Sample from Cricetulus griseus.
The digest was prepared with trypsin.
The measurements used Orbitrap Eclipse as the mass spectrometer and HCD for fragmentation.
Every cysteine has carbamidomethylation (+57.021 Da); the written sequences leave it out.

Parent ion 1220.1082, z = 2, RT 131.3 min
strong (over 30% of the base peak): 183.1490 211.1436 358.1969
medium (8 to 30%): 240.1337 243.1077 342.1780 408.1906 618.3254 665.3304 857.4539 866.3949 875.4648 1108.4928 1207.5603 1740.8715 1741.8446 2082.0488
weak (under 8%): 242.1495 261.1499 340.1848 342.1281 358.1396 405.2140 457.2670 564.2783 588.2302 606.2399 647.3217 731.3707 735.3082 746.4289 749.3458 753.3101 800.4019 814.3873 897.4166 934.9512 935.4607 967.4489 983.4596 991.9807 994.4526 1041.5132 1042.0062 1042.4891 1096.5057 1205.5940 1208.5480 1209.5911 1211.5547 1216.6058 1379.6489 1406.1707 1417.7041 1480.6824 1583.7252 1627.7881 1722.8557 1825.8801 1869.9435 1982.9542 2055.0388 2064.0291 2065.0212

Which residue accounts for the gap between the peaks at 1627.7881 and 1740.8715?
Gap: 113.0834 | Match: leucine or isoleucine (L/I) | Residue mass: 113.0841

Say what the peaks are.
358.20 (y3 +PLE) | 457.27 (y4 +V) | 665.33 (b5) | 875.46 (b7 +PI) | 1216.61 (b10 +PED) | 1379.65 (b11 +Y) | 1480.68 (b12 +T) | 1627.79 (b13 +F) | 814.39 (b13^2) | 1740.87 (b14 +I) | 934.95 (b15^2 +Q) | 1982.95 (b16 +N) | 991.98 (b16^2) | 2082.05 (b17 +V) | 1041.51 (b17^2) | 340.18 (y3-H2O) | 240.13 (b2-H2O) | 647.32 (b5-H2O) | 857.45 (b7-H2O) | 1722.86 (b14-H2O) | 983.46 (b16-NH3^2) | 2064.03 (b17-H2O) | 2065.02 (b17-NH3) | 183.15 (internal PI-CO) | 211.14 (internal PI) | 242.15 (internal IQ) | 243.11 (internal QN) | 342.13 (internal PED) | 342.18 (internal QNV) | 408.19 (internal PYF) | 606.24 (internal PEDYT) | 618.33 (internal PYFPI) | 753.31 (internal PEDYTF) | 935.46 (b15^2+i) | 1042.01 (b17^2+i)

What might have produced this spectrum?
1. EKPYFPIPEDYTFIQNVPLE - secure, 99%

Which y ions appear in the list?
y3 and y4.